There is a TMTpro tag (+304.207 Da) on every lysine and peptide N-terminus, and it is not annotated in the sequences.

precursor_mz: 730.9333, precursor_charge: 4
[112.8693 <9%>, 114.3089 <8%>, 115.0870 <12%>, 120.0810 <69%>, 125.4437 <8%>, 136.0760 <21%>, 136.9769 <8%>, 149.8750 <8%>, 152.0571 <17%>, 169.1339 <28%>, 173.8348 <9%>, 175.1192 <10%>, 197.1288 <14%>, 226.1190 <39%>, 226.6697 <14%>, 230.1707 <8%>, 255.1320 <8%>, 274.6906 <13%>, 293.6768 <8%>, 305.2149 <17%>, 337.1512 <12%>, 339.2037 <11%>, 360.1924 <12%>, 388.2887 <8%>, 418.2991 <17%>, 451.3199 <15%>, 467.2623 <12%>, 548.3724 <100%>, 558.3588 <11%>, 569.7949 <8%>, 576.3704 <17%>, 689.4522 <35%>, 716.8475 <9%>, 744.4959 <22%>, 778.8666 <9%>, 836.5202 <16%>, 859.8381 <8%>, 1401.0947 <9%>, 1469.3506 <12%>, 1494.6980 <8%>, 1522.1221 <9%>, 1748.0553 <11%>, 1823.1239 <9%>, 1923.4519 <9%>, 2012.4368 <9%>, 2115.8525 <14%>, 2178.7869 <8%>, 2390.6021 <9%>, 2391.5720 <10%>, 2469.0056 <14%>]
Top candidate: LASLFSSLEPQIQPVYVPVPK
Confidence in the match: 90%
Formula: C126[13C]14H224N26[15N]4O36
Matched intensity: 60%
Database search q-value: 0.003
Source protein: RNA-binding protein 34 (RBM34, P42696)
Observed mass: 2919.704 Da
Residues whose order the peaks leave open: A2-S3, S6-V17, P18-V19
Peaks accounted for: 120.0810 = immonium F, 136.0760 = immonium Y, 169.1339 = internal PV-CO, 197.1288 = internal PV, 226.1190 = internal PQ, 274.6906 = y2++, 305.2149 = cleaved tag, 339.2037 = internal PQI, 360.1924 = internal PVY, 418.2991 = b1, 451.3199 = y1, 467.2623 = internal PQIQ, 548.3724 = y2, 558.3588 = b3-H2O, 576.3704 = b3, 689.4522 = b4, 744.4959 = y4, 836.5202 = b5

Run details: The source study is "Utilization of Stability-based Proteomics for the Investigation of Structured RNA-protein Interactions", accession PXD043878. Origin (species): Homo sapiens. Recorded for this sample: strain: LNCaP; material: nuclear lysate. Digestion enzyme: trypsin. Acquisition: HCD on Orbitrap Exploris 480.